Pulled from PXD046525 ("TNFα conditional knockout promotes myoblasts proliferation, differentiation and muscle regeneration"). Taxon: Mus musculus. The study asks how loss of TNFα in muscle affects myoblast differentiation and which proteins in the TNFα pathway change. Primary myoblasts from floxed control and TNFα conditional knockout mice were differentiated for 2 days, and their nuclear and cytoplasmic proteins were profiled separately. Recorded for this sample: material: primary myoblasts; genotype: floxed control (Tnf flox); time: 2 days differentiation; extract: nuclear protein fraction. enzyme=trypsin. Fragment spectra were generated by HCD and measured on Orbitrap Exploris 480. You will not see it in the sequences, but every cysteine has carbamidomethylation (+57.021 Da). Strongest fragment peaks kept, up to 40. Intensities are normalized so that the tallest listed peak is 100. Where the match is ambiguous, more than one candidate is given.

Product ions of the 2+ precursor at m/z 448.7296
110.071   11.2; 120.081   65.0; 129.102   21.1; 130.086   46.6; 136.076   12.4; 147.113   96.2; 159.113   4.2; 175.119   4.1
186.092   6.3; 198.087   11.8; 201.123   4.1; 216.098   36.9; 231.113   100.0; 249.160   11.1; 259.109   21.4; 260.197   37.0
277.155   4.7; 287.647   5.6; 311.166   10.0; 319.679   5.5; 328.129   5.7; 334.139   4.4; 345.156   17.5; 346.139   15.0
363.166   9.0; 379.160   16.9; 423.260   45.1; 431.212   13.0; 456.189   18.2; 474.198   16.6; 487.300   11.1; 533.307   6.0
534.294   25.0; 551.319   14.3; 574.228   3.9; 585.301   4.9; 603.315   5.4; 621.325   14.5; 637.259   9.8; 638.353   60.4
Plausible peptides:
1. [Gln->pyro-Glu]-QFSQYIK, 0.99
Modified residues: cyclisation to pyroglutamate on the N-terminus | Formula: C43H61N9O12 | Calculated monoisotopic mass: 895.4440 Da | Mass error: +0.8 ppm | Bond coverage: 5 of 6 | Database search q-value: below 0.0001 | Protein match: Large ribosomal subunit protein uL18 (Rpl5, P47962) | Position in protein: 222-228 | Taxon: Mus musculus | Stretches of unproven order: Q1-F2
Marked peaks:
110.071   11.2 "unassigned"; 120.081   65.0 "F immonium"; 129.102   21.1 "y1-H2O"; 130.086   46.6 "y1-NH3"; 136.076   12.4 "Y immonium"; 147.113   96.2 "y1"; 159.113   4.2 "unassigned"; 175.119   4.1 "unassigned"
186.092   6.3 "unassigned"; 198.087   11.8 "int. SQ-H2O"; 201.123   4.1 "unassigned"; 216.098   36.9 "int. SQ"; 231.113   100.0 "a2"; 249.160   11.1 "int. YI-CO"; 259.109   21.4 "b2"; 260.197   37.0 "y2"
277.155   4.7 "int. YI"; 287.647   5.6 "unassigned"; 311.166   10.0 "y5-NH3^2"; 319.679   5.5 "y5^2"; 328.129   5.7 "b3-H2O"; 334.139   4.4 "unassigned"; 345.156   17.5 "int. FSQ-H2O"; 346.139   15.0 "b3"
363.166   9.0 "int. FSQ"; 379.160   16.9 "int. SQY"; 423.260   45.1 "y3"; 431.212   13.0 "unassigned"; 456.189   18.2 "b4-H2O"; 474.198   16.6 "b4"; 487.300   11.1 "unassigned"; 533.307   6.0 "y4-H2O"
534.294   25.0 "y4-NH3"; 551.319   14.3 "y4"; 574.228   3.9 "unassigned"; 585.301   4.9 "unassigned"; 603.315   5.4 "unassigned"; 621.325   14.5 "y5-NH3"; 637.259   9.8 "b5"; 638.353   60.4 "y5"